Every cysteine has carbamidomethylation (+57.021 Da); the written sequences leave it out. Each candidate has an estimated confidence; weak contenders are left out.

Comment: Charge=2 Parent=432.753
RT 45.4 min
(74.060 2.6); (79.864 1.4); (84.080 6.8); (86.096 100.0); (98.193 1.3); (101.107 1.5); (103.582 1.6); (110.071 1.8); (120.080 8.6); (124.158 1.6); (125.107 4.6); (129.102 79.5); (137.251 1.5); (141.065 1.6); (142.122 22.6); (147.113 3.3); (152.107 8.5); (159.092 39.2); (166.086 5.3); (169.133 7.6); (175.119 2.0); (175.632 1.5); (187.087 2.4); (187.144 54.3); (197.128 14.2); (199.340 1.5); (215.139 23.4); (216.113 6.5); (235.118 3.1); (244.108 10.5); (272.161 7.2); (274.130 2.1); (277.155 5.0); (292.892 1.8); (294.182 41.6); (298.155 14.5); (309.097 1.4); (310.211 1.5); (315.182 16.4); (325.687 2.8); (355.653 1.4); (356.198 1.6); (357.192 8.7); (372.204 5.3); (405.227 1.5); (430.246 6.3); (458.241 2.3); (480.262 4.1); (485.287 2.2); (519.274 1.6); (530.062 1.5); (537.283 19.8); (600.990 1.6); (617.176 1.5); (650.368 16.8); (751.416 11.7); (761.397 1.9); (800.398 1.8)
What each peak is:
- y(1), 166.09
- y(2), 294.18
- y(3), 480.26
- y(4), 537.28
- y(5), 650.37
- y(5)²⁺, 325.69
- y(6), 751.42
- b(2), 215.14
- y(2)-NH3, 277.16
- y(4)-H2O, 519.27
- b(2)-H2O, 197.13
- b(3)-H2O, 310.21
- a(2), 187.14
- int GW-CO, 216.11
- int GW, 244.11
- int TLG, 272.16
- int WK, 315.18
- int LGW, 357.19
- int GWK, 372.20
- int TLGW, 458.24
- int LGWK, 485.29
- T immonium, 74.06
- K-NH3 immonium, 84.08
- L/I immonium, 86.10
- K immonium, 101.11
- F immonium, 120.08
- W immonium, 159.09
ID: LTLGWKF
Conf.: secure, 99%
Not ruled out: none found
Mods: none | Monoisotopic mass: 863.4905 Da | Bond coverage: 6 of 6 | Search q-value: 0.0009 | Order taken from the database: none

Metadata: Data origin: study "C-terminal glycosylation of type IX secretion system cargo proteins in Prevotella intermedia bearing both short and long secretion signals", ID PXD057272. Taxonomy: Prevotella intermedia ATCC 25611 = DSM 20706. Experimental condition: strain: ATCC 25611; medium: brain-heart infusion and tryptic soy broth with hemin, vitamin K and cysteine; time: 24 h growth. Enzyme: trypsin. Instrument | Orbitrap Fusion Lumos.